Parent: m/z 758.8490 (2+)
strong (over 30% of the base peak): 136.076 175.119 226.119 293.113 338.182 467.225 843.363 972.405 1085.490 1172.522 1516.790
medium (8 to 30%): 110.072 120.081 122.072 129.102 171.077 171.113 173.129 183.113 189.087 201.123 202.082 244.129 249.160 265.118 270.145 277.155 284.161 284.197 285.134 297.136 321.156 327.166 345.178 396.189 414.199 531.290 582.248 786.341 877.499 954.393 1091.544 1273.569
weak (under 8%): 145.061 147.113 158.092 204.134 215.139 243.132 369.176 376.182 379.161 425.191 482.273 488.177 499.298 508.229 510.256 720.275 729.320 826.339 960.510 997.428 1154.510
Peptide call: GSVTSIEGGFDEYR
Assignment confidence: almost certain
Elemental formula: C65H97N17O25; Calculated monoisotopic mass: 1515.6842 Da; Backbone bonds with an ion: 12 of 13; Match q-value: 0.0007; Residues whose order the peaks leave open: G1-S2
Annotation: 120.08 immonium F; 136.08 immonium Y; 145.06 b2; 158.09 y1-NH3; 171.08 int. TS-H2O; 173.13 int. VT-CO; 175.12 y1; 183.11 int. VT-H2O; 189.09 int. TS; 201.12 int. VT; 215.14 int. IE-CO; 226.12 b3-H2O; 243.13 int. IE; 244.13 b3; 265.12 int. EY-CO; 293.11 int. EY; 321.16 y2-NH3; 327.17 b4-H2O; 338.18 y2; 345.18 b4; 414.20 b5-H2O; 467.23 y3; 582.25 y4; 729.32 y5; 786.34 y6; 826.34 y7-NH3; 843.36 y7; 954.39 y8-H2O; 972.41 y8; 1085.49 y9; 1154.51 y10-H2O; 1172.52 y10; 1273.57 y11

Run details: Species listed for the study: Spodoptera frugiperda and Trichoplusia ni. The sample: strain: Sf21; material: cells; extract: tryptic peptides, high pH reversed-phase prefractionated; method: MaxQuant Andromeda peak list, HCD FTMS. Enzyme used for proteolysis: trypsin. Processing: isotope clusters collapsed and converted to charge 1; other peaks left as measured.